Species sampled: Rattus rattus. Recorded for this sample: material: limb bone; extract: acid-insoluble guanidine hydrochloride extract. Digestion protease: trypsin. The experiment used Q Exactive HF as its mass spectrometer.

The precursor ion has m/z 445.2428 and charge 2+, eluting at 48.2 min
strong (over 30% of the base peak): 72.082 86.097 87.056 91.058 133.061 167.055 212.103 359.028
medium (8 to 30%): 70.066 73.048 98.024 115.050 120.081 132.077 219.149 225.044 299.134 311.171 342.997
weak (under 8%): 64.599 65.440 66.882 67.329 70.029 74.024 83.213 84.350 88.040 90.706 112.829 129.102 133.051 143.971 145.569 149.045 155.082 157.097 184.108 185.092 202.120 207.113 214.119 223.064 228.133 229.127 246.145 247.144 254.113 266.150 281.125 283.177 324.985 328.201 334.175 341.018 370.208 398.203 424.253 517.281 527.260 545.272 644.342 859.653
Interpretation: VFSPNVLN
Certainty: about even
Other possibilities: nothing close
Measured neutral mass: 888.471 Da
Marked peaks:
mz,ion
70.07,imm(P)
72.08,imm(V)
86.10,imm(L/I)
87.06,imm(N)
115.05,y1-H2O+
120.08,imm(F)
133.06,y1+
219.15,a2+
228.13,y2-H2O+
246.15,y2+
247.14,b2+
281.13,internal-SPN-H2O
299.13,internal-SPN
311.17,internal-PNV
334.18,b3+
398.20,internal-SPNV
424.25,internal-PNVL
517.28,a5+
527.26,b5-H2O+
545.27,b5+
644.34,b6+